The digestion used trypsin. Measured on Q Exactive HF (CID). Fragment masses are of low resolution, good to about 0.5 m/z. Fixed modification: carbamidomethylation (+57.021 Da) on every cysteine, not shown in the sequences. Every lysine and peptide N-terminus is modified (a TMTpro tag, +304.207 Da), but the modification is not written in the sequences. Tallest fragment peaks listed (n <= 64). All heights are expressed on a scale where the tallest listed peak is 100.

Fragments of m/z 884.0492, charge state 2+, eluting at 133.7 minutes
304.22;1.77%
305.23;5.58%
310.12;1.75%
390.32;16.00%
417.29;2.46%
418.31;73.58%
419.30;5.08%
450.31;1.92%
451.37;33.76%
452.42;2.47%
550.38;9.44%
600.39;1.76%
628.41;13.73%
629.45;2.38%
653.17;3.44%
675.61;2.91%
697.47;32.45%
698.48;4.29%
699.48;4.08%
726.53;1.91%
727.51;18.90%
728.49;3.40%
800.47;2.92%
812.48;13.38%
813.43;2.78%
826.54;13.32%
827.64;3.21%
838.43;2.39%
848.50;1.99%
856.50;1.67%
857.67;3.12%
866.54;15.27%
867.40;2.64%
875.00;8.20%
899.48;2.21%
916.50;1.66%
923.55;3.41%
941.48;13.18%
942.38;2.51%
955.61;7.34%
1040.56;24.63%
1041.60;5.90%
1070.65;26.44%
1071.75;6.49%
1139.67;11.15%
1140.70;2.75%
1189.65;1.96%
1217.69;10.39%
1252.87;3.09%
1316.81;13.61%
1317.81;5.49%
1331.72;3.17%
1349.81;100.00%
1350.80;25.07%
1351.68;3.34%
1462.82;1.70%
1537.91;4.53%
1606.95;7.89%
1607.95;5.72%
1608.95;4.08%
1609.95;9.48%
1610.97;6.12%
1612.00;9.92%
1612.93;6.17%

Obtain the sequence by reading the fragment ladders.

The precursor appears at m/z 884.0492 with charge 2+; its neutral mass is 1766.084 Da.

y-ion series, C-terminus onward, starting at 19.018 (water plus a proton):
y1 451.37: +432.35 = K(+304.21)
y2 550.38: +99.01 = V
y3 697.47: +147.09 = F
y4 812.48: +115.01 = D
y5 941.48: +129.00 = E
y6 1040.56: +99.08 = V
y7 1139.67: +99.11 = V
y8 1252.87: +113.20 = L/I
y9 1349.81: +96.94 = P
The gap from the last y ion to the whole peptide (MH+) is 417.28, which corresponds to L/I with the terminal +304.21

b ions read from the N-terminal end; the starting point is a proton (1.007):
b1 418.31: +417.30 = L/I with the terminal +304.21
b3 628.41: +210.10 = a gap (could be L/I + P, in either order)
b4 727.51: +99.10 = V
b5 826.54: +99.03 = V
b6 955.61: +129.07 = E
b7 1070.65: +115.04 = D
b8 1217.69: +147.04 = F
b9 1316.81: +99.12 = V
Subtract the last b ion from the whole peptide (MH+, less water): 432.27 = K(+304.21)

Spectrum assigned to LPLVVEDFVK (calc. 1766.084 Da). Caveat: nothing in these steps tells L from I.

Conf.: near certain
Fragment assignments:
  390.32 a1
  418.31 b1
  419.30 b1 iso1
  451.37 y1
  452.42 y1 iso1
  550.38 y2
  600.39 a3
  628.41 b3
  629.45 b3 iso1
  675.61 y9++
  697.47 y3
  698.48 y3 iso1
  727.51 b4
  728.49 b4 iso1
  812.48 y4
  813.43 y4 iso1
  826.54 b5
  827.64 b5 iso1
  875.00 p-H2O++
  923.55 y5-H2O
  941.48 y5
  942.38 y5 iso1
  955.61 b6
  1040.56 y6
  1041.60 y6 iso1
  1070.65 b7
  1071.75 b7 iso1
  1139.67 y7
  1140.70 y7 iso1
  1217.69 b8
  1252.87 y8
  1316.81 b9
  1317.81 b9 iso1
  1331.72 y9-H2O
  1349.81 y9
  1350.80 y9 iso1